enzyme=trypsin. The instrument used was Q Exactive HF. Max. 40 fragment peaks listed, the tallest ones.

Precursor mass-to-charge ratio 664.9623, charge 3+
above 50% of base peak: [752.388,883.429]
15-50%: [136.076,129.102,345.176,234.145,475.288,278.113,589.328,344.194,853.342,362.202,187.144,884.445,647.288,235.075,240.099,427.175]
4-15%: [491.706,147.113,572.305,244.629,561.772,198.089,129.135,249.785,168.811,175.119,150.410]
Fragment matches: y1-H2O 129.102, Imm-Y 136.076, y1 147.113, y2 234.145, b2 235.075, internal YN 278.113, y3-H2O 344.194, y3-NH3 345.176, y3 362.202, b7++ 427.175, y4 475.288, b8++ 491.706, y9-H2O++ 561.772, y5-NH3 572.305, y5 589.328, y6 752.388, b7 853.342, y7 883.429
Candidate peptides:
  M(ox)SM(ox)KEVDEQMYNIQSK (99%)
Modified residues: oxidation on M1 and oxidation on M3
Theoretical neutral mass: 1991.8639 Da
Precursor mass error: +0.6 ppm
Intensity explained: 77%